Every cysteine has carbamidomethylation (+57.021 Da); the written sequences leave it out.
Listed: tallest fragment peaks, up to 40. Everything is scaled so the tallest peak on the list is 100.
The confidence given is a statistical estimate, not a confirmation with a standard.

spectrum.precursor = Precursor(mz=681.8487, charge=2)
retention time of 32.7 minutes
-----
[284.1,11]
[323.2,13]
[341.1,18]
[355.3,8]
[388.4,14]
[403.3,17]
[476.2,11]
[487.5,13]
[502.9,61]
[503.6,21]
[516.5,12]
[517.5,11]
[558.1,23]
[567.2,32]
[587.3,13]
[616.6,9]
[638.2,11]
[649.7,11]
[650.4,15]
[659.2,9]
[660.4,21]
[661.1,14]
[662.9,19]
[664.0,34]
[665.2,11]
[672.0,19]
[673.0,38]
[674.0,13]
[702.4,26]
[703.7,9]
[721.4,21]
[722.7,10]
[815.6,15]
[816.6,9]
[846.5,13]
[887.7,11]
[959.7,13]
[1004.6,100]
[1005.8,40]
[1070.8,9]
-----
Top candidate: ETQPGEAYVIQK (prob. 95%)
Formula: C60H95N15O21
Calculated monoisotopic mass: 1361.6827 Da
Precursor error: +0.1 ppm
Share of listed intensity explained: 45%
Cleavages seen: 6 of 11
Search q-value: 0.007
Protein: Microtubule-associated protein 1B (Map1b, P14873)
Position in protein: 866-877
Neutral mass: 1361.683 Da
Order taken from the database: E1-T2, P4-E6, I10-K12
Interpreted peaks: {"1004.6": "y9+", "502.9": "y9++", "1005.8": "y9+ iso1", "673.0": "parent-H2O++", "567.2": "y10++", "721.4": "y6+", "341.1": "b3-H2O+", "650.4": "y5+", "388.4": "y3+", "487.5": "y4+"}

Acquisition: The biological source of the sample is Mus musculus. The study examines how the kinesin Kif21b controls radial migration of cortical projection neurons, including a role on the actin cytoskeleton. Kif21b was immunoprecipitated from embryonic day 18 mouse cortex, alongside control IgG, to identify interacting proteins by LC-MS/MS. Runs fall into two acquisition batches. Recorded for this sample: material: brain cortex; time: embryonic day 18. The sample was digested using trypsin. MS/MS on Orbitrap Exploris 480, fragmentation by CID. Fragment m/z values are accurate only to about 0.5.